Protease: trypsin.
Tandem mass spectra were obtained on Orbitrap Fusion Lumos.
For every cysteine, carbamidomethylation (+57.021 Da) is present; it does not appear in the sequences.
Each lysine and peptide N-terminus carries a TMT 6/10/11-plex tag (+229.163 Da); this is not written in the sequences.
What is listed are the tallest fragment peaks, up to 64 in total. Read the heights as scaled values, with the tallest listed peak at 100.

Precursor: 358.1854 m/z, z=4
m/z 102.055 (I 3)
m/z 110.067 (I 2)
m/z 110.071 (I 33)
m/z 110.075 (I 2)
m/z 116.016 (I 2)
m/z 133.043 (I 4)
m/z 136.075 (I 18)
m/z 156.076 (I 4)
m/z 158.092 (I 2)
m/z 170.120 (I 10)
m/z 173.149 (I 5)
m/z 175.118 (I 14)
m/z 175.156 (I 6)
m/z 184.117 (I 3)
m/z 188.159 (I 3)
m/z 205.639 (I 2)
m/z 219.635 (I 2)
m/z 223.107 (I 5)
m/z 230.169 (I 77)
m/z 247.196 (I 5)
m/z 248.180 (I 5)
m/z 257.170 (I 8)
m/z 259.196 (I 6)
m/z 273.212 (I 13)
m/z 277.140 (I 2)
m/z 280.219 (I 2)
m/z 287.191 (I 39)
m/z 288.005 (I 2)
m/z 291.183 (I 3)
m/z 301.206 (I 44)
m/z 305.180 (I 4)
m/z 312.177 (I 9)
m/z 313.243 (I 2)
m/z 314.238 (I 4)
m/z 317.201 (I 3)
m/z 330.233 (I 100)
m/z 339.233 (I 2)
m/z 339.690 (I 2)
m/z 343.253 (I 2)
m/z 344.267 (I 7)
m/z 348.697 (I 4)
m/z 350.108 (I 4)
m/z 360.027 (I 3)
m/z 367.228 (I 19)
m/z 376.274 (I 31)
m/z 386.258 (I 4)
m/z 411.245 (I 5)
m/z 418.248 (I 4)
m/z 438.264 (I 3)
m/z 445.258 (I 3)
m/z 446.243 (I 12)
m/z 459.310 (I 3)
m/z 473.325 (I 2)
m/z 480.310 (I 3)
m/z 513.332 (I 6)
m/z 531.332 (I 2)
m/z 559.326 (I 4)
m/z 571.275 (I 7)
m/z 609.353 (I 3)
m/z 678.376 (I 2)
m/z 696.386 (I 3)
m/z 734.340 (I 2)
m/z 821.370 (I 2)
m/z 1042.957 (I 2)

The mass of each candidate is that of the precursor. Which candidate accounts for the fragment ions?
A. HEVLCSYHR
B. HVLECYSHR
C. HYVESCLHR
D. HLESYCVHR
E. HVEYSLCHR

D (HLESYCVHR). A count of matched b and y ions gives 4 for A, 4 for B, 4 for C, 13 for D and 4 for E.

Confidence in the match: 0.99
Identified fragments:
| m/z | ion |
|---|---|
| 102.055 | Imm-E |
| 110.071 | Imm-H |
| 133.043 | Imm-C(cam) |
| 136.075 | Imm-Y |
| 158.092 | y1-NH3 |
| 175.118 | y1 |
| 184.117 | b1^2 |
| 230.169 | intact tag |
| 305.180 | b3^2 |
| 312.177 | y2 |
| 339.233 | a1 |
| 339.690 | b4-H2O^2 |
| 348.697 | b4^2 |
| 367.228 | b1 |
| 411.245 | y3 |
| 480.310 | b2 |
| 571.275 | y4 |
| 609.353 | b3 |
| 678.376 | b4-H2O |
| 696.386 | b4 |
| 734.340 | y5 |
| 821.370 | y6 |